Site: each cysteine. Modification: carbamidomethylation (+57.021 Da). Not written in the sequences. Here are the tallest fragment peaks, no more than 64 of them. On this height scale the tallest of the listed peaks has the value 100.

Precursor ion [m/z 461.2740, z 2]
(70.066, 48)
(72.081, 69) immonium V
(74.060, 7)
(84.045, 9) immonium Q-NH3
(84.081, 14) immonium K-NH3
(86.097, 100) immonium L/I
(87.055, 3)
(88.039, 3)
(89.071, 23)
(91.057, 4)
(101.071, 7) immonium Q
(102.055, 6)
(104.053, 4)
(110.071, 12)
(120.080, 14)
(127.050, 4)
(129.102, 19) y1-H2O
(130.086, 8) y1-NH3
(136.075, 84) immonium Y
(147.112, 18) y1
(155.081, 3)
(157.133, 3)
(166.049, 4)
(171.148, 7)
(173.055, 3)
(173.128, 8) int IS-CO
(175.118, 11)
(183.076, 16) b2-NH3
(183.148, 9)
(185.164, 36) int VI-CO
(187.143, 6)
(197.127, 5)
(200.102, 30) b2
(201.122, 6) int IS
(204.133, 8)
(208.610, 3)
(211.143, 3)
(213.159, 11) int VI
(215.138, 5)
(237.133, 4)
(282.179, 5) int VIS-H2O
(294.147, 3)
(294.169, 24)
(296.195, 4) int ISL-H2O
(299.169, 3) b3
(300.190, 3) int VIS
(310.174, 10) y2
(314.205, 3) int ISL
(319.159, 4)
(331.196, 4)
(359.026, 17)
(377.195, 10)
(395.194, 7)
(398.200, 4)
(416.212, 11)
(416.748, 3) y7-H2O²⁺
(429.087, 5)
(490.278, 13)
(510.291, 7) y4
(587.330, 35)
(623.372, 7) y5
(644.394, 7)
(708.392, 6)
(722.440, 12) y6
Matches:
1. AQVISLYK (99%)
Modifications: none
Molecular formula: C43H72N10O12
Calculated mass: 920.5331 Da
Precursor error: +0.4 ppm
Intensity explained: 58%
Precursor neutral mass: 920.533 Da

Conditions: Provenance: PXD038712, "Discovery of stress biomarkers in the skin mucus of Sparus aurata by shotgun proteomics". organism=Sparus aurata. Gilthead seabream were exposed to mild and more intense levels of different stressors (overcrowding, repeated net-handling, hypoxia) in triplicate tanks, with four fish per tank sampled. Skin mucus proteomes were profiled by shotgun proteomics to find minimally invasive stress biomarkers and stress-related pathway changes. Sample details: material: skin mucus; treatment: hypoxia. Digest: trypsin. MS used: Q Exactive.